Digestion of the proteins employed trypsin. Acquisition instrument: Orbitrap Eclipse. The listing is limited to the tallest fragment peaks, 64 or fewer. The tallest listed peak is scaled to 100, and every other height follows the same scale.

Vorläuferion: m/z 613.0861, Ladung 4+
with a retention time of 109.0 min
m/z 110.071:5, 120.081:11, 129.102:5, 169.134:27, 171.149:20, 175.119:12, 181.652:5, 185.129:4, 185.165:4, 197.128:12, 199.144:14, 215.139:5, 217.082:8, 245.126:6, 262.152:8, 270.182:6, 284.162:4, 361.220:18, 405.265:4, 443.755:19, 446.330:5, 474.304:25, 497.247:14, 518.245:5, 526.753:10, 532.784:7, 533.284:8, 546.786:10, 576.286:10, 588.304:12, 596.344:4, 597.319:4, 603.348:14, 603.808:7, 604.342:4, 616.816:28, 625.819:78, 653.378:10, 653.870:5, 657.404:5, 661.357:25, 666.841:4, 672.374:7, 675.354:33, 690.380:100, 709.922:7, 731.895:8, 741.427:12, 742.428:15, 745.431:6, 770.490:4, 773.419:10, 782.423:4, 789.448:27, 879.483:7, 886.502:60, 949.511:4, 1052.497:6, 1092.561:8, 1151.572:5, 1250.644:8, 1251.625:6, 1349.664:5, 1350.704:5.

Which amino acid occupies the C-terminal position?
R (arginine).

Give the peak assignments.
175.12 = y1, 262.15 = y2, 361.22 = y3, 474.30 = y4, 603.35 = y5, 690.38 = y6, 789.45 = y7, 886.50 = y8, 443.76 = y8²⁺, 199.14 = b2, 270.18 = b3, 497.25 = b9²⁺, 1092.56 = b10, 546.79 = b10²⁺, 625.82 = b12²⁺, 675.35 = b13²⁺, 731.90 = b14²⁺, 782.42 = b15²⁺, 245.13 = y2-NH3, 672.37 = y6-H2O, 588.30 = b11-H2O²⁺, 616.82 = b12-H2O²⁺, 666.84 = b13-NH3²⁺, 773.42 = b15-H2O²⁺, 171.15 = a2, 169.13 = PV-CO internal, 197.13 = PV internal, 215.14 = LT internal, 217.08 = SE internal, 284.16 = PVS internal, 110.07 = imm H, 120.08 = imm F

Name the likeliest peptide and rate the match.
VVAFTHHSNVTGVLTPVSELVSR
ID confidence: 99%

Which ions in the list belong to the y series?
y1, y2, y3, y4, y5, y6, y7 and y8.

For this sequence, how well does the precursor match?
theoretical_mz=613.0854; error=+1.1 ppm.

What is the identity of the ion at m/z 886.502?
m/z 886.502 is assigned as y8, that is, the last 8 residues (PVSELVSR), charge 1+.